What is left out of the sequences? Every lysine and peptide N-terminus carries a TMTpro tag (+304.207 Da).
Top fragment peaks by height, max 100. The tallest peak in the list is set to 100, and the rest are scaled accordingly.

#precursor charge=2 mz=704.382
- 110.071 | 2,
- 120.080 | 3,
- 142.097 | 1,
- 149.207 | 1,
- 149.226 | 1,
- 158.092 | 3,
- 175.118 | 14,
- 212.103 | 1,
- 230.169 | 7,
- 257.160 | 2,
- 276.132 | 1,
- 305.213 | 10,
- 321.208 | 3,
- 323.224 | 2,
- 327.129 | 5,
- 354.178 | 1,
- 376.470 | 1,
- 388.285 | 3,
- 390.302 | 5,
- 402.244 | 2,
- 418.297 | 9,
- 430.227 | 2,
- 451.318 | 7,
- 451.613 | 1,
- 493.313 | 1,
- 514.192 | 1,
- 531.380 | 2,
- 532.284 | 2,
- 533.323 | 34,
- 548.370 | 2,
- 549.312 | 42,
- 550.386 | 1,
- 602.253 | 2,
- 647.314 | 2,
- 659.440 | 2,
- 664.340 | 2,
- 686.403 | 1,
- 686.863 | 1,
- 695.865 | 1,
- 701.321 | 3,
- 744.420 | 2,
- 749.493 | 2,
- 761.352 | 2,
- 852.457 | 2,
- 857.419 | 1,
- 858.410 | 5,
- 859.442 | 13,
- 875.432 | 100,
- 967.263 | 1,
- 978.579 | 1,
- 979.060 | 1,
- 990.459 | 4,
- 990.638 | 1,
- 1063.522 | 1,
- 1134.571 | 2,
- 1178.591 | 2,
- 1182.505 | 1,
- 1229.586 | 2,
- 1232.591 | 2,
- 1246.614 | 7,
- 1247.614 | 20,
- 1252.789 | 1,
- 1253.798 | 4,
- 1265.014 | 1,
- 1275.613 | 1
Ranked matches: {"LDPNDFGAVR": 0.99}
Mods: only the fixed ones
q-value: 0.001
Protein's organism: Mus musculus
Ion assignments:
Imm-F 120.080
y1-NH3 158.092
y1 175.118
int PN 212.103
y2-NH3 257.160
int FGA 276.132
whole tag 305.213
int DPN 327.129
a1 390.302
y4 402.244
b1 418.297
y5-NH3 532.284
b2 533.323
y5 549.312
int PNDFGA 602.253
y6-NH3 647.314
y6 664.340
p-NH3++ 695.865
b4 744.420
y7-NH3 761.352
y8-H2O 857.419
y8-NH3 858.410
b5 859.442
y8 875.432
y9 990.459
b8 1134.571

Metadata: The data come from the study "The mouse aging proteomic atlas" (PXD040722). The material is from Mus musculus. Recorded for this sample: strain: C57BL/6J; genotype: wild type; mixed in run: ages 6, 15, 24 and 30 months. Peptides were generated by digestion with trypsin. The instrument used was Orbitrap Fusion Lumos.